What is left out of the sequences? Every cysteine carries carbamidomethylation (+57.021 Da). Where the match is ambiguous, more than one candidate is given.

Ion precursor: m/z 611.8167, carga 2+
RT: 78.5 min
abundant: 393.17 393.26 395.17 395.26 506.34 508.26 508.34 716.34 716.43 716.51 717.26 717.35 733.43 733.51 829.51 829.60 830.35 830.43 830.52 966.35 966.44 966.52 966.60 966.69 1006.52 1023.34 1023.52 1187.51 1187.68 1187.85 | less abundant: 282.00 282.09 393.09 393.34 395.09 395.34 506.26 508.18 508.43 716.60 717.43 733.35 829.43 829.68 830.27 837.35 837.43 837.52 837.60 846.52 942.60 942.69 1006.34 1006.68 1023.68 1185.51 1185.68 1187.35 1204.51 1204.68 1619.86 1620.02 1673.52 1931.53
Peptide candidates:
- DTCLQVIFAR 90%
Modified residues: only the fixed ones
Precursor error: +1.0 ppm
Explained intensity: 12%
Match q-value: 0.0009
Protein: Proline--tRNA ligase (proS, Q6MTR9)
Position in protein: 463-472
Neutral mass: 1221.619 Da
Assignments:
393.17	y(3)
506.34	y(4)
733.43	y(6)
829.43	y(7)-17
830.43	b(7)
846.52	y(7)
1006.52	y(8)

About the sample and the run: Species listed for the study: Mycoplasmoides genitalium G37 and Mycoplasma mycoides subsp. capri str. GM12. The proteins had been digested by trypsin. What were the spectra measured on? LTQ Orbitrap Velos Pro. Fragments were measured at unit resolution, so match them within 0.5 m/z.